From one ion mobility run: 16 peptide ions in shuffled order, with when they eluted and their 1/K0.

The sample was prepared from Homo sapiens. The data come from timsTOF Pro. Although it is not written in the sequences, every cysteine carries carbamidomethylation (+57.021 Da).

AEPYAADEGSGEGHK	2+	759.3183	3.4	1.046
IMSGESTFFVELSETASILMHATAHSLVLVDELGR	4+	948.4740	47.0	1.117
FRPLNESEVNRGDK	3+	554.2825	8.7	0.860
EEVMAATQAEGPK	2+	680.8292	9.3	0.974
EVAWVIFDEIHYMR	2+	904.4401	31.8	1.190
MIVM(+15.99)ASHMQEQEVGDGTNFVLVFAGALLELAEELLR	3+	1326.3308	47.3	1.197
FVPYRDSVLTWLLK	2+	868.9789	38.2	1.174
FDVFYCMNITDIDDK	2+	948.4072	29.8	1.144
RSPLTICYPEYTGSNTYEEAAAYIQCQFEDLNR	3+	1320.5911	35.6	1.149
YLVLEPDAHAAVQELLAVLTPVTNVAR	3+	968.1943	44.0	1.024
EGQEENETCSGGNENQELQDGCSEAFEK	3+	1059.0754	13.9	1.042
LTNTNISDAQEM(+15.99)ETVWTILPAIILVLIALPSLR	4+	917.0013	47.4	1.117
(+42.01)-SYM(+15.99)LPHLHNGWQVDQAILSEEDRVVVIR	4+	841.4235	29.9	1.069
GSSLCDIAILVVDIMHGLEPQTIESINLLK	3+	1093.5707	47.0	1.137
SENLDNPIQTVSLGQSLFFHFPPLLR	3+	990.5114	40.5	1.078
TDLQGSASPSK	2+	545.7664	0.7	0.865